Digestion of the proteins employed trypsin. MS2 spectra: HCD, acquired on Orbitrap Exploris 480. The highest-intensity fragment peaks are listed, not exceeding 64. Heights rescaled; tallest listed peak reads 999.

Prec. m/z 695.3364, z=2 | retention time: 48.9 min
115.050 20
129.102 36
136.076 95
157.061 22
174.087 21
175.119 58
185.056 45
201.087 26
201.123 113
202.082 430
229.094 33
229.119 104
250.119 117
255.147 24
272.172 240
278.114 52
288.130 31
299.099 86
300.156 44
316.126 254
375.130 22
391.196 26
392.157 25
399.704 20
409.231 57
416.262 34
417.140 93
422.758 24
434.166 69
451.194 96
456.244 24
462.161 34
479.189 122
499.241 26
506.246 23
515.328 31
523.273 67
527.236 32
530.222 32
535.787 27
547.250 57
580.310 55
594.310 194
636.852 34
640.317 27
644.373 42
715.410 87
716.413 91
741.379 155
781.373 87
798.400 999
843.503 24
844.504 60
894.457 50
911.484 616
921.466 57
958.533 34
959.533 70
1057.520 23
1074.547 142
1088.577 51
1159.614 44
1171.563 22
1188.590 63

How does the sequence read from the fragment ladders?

The precursor has m/z 695.3364 and charge 2+, which gives a neutral mass of 1388.658 Da.

Series: y; read from: C-terminus; start: water plus a proton (19.018):
y1 175.119: +156.101 = R
y2 272.172: +97.053 = P
y3 409.231: +137.059 = H
y4 523.273: +114.042 = N
y5 594.310: +71.037 = A
y6 741.379: +147.069 = F
y7 798.400: +57.021 = G
y8 911.484: +113.084 = L/I
y9 1074.547: +163.063 = Y
y10 1188.590: +114.043 = N
From: last y ion; to: whole peptide (MH+); difference: 201.08 = tentatively N + S, order unknown

We read the b series from the N-terminus, starting from a proton (1.007):
b2 202.082: +201.075 = tentatively N + S, order unknown
b3 316.126: +114.044 = N
b4 479.189: +163.063 = Y

Result: <201.075>NYLGFANHPR, incomplete where a mass is shown. I and L are not distinguished.

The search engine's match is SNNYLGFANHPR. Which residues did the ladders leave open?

201.075 = SN (calculated 201.075)
Its calculated mass is 1388.659 Da, and the precursor gives 1388.658.

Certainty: 0.99
Marked peaks: y1 at 175.119, y2 at 272.172, y3 at 409.231, y4 at 523.273, y5 at 594.310, y6 at 741.379, y7 at 798.400, y7^2+ at 399.704, y8 at 911.484, y8^2+ at 456.244, y9 at 1074.547, y10 at 1188.590, b2 at 202.082, b3 at 316.126, b4 at 479.189, y2-NH3 at 255.147, y4-NH3 at 506.246, y7-NH3 at 781.373, y8-NH3 at 894.457, y9-NH3 at 1057.520, y10-NH3 at 1171.563, b2-NH3 at 185.056, b3-NH3 at 299.099, b4-NH3 at 462.161, a2 at 174.087, a3 at 288.130, a4 at 451.194, int NN at 229.094, int NY-CO at 250.119, int NY at 278.114, int NYL at 391.196, int NNY at 392.157, imm Y at 136.076